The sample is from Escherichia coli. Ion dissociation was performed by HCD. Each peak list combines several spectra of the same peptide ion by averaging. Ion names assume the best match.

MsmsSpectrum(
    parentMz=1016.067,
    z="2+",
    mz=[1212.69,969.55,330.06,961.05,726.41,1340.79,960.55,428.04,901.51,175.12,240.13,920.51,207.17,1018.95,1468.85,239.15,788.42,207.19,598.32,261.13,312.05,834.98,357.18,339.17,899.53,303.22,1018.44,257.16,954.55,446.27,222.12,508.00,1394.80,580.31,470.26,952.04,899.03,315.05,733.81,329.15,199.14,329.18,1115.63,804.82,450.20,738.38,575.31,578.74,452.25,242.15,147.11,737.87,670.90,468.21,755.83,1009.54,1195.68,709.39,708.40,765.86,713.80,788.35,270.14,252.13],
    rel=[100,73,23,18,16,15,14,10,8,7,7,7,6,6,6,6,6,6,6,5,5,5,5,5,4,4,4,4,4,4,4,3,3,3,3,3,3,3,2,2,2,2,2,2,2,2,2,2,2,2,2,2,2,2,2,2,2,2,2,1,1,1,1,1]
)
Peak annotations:
m/z 175.12: y1
m/z 242.15: internal-LQ
m/z 257.16: internal-QK
m/z 329.18: internal-SLQ
m/z 446.27: y4
m/z 450.20: b4
m/z 575.31: y5
m/z 670.90: y12 2+
m/z 726.41: y13-NH3 2+
m/z 788.42: y7
m/z 834.98: y15 2+
m/z 899.03: y16 2+
m/z 899.53: y16 2+ 13C
m/z 901.51: y8
m/z 1115.63: y10
m/z 1212.69: y11
m/z 1340.79: y12
m/z 1468.85: y13
Interpretation: M(ox)SKSLQKPTILNVETVAR
Certainty: almost certain
Modified residues: oxidation on M1
Monoisotopic mass: 2030.1194 Da
Intensity explained: 41%
Protein match: ADP compounds hydrolase NudE (nudE, P45799)
Order taken from the database: M1-S2, T9-I10, N12-V13, T15-A17